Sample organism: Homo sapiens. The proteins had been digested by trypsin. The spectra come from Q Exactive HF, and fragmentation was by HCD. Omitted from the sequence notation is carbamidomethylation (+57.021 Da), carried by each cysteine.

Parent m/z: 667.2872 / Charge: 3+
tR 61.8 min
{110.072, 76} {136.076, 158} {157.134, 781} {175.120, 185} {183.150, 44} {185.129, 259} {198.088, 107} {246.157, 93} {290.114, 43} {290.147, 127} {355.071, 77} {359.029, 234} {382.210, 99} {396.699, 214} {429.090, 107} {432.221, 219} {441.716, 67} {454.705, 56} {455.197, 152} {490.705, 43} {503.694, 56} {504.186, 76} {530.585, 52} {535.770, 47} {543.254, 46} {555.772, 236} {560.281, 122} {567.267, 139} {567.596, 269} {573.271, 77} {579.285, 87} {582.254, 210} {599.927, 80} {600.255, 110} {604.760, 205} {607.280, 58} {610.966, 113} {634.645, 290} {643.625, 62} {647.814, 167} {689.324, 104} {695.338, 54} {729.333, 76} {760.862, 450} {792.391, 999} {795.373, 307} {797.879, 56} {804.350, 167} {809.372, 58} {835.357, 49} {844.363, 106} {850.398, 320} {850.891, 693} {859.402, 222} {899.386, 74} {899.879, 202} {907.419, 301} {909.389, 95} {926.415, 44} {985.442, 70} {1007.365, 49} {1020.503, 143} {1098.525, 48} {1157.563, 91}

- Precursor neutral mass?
  1998.840 Da, i.e. (m/z − 1.00728) × 3.

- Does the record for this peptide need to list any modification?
  Yes, it bears phosphorylation on S9.

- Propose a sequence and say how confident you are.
  GSYLTHEAS(+79.97)GLDEQGEAR
Match confidence: good, 95%

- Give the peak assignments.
  b8: 859.402
y4: 432.221
y1: 175.120
y7: 804.350
imm Y: 136.076
y5: 560.281
y6: 689.324
y2: 246.157
imm H: 110.072
b10-98: 985.442
b12-98^2: 607.280
y15-98^2: 797.879
b11-98: 1098.525
y5-17: 543.254
b3-18: 290.114

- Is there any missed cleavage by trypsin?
  There are none.

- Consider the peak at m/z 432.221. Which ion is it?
  What appears at m/z 432.221 is y4, namely the last 4 residues (GEAR), charge 1+.

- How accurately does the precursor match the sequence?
  The calculated m/z comes out at 667.2846, for an error of +3.9 ppm.